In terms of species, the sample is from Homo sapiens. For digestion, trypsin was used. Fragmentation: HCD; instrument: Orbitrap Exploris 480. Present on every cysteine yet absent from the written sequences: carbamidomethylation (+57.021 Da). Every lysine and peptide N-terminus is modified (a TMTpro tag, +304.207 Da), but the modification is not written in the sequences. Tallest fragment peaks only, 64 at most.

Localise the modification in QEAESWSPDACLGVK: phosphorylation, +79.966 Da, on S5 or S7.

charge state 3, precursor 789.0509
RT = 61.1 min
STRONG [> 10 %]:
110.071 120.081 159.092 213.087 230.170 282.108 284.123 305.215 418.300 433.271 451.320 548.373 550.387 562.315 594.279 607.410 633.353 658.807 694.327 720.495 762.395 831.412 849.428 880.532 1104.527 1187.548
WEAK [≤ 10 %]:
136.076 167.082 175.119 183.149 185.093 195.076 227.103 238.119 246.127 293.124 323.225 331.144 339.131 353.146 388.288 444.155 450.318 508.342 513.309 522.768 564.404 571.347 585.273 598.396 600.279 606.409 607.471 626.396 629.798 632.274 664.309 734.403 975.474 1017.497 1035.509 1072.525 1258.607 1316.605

The modification lies on S7, hence QEAESWS(ph)PDACLGVK. S7 fits b5 at 849.428 and b6 at 1035.509; the alternative, S5, fails to.

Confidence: 99%
Identified fragments:
159.09  imm(W)
185.09  int. PD-CO
213.09  int. PD
284.12  int. PDA
305.22  cleaved tag
331.14  int. CLG
433.27  b1
444.16  int. PDAC
451.32  y1
550.39  y2
562.32  b2
607.41  y3
633.35  b3
720.50  y4
734.40  a4
762.40  b4
831.41  b5-H2O
849.43  b5
880.53  y5
1017.50  b6-H2O
1035.51  b6
1104.53  b7-H3PO4
1316.61  b9-H3PO4